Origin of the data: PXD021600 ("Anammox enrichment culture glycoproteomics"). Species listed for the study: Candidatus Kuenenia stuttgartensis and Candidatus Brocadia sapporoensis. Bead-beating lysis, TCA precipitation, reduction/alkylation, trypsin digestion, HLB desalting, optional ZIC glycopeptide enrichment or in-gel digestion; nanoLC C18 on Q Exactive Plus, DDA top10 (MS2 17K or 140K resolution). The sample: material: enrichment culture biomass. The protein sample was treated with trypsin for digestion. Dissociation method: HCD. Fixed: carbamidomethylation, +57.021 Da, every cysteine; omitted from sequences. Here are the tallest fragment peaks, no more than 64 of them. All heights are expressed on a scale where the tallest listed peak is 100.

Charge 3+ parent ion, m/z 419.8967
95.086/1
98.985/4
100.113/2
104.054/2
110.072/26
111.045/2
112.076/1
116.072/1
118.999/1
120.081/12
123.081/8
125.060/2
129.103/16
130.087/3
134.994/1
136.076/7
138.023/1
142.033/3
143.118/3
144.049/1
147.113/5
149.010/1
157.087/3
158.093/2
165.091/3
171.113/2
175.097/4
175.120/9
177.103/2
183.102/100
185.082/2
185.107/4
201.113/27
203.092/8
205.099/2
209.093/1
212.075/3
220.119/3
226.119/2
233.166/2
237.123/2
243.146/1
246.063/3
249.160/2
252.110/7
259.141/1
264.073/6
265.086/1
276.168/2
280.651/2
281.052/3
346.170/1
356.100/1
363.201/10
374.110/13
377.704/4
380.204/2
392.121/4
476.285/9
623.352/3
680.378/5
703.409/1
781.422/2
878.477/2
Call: HNKPTGFLSTR (prob. 99%)
Molecular formula: C55H88N18O16
Calculated monoisotopic mass: 1256.6626 Da
Precursor mass error: +4.5 ppm
Intensity explained: 25%
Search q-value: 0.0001
Order taken from the database: H1-N2
What each peak is: 110.072 immonium H, 120.081 immonium F, 158.093 y1-NH3, 175.120 y1, 252.110 b2, 259.141 y2-NH3, 276.168 y2, 280.651 b5-H2O++, 346.170 y3-NH3, 363.201 y3, 380.204 b3, 476.285 y4, 623.352 y5, 680.378 y6, 781.422 y7, 878.477 y8